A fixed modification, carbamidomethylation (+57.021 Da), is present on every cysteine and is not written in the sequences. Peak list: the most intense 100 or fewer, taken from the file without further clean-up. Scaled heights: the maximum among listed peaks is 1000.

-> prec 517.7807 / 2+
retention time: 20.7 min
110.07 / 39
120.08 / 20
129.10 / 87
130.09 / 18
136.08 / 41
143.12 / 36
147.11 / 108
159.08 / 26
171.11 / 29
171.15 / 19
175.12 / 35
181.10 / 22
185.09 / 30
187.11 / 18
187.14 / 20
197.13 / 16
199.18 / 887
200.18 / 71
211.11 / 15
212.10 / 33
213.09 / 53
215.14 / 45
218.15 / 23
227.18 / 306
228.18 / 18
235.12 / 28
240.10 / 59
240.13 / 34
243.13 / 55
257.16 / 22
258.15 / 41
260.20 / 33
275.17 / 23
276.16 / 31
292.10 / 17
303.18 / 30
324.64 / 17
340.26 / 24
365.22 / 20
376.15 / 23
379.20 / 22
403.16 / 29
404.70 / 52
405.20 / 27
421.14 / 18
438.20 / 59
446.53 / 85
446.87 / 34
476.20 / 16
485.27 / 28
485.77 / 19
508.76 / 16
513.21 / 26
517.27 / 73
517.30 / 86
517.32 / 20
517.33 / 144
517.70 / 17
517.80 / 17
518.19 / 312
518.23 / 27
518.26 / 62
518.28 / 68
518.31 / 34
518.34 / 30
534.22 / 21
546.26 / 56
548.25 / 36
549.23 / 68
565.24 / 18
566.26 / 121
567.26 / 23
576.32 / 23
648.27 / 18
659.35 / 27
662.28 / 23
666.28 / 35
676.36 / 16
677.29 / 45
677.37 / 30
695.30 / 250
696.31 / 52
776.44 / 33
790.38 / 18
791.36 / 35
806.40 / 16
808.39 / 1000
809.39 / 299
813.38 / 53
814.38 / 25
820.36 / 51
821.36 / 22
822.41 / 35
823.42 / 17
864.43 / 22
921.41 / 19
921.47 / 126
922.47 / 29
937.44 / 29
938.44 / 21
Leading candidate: LILEQM[Dioxidation]QK
Confidence in the match: good, 90%
Error: -0.9 ppm | Matched intensity: 62% | Backbone bonds with an ion: 7 of 7 | Species: Homo sapiens | Observed mass: 1033.547 Da | Residues the ladder does not order: none
Annotated peaks:
129.10,y1-H2O
130.09,y1-NH3
147.11,y1
199.18,a2
200.18,a2 M+1
215.14,int LE-CO
227.18,b2
228.18,b2 M+1
243.13,int LE
257.16,y2-H2O
258.15,y2-NH3
275.17,y2
292.10,int QM[Dioxidation]
340.26,b3
404.70,y6++
405.20,y6++ M+1
421.14,int EQM[Dioxidation]
438.20,y3
534.22,int LEQM[Dioxidation]
548.25,y4-H2O
549.23,y4-NH3
566.26,y4
567.26,y4 M+1
677.29,y5-H2O
695.30,y5
696.31,y5 M+1
790.38,y6-H2O
791.36,y6-NH3
808.39,y6
809.39,y6 M+1
921.47,y7
922.47,y7 M+1

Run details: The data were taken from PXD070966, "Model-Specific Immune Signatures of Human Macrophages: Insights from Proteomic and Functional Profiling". The sample under study is from Homo sapiens. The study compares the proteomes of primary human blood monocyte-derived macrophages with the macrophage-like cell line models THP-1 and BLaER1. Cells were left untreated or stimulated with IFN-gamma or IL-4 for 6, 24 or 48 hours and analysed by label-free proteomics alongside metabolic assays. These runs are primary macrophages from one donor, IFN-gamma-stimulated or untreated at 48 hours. Sample details: material: PBMC-derived macrophages; treatment: untreated; time: 48 h; medium: RPMI-1640 with 5% human serum and M-CSF. Protease used: trypsin. The fragmentation method was HCD, and the measurements were made on Orbitrap Exploris 480.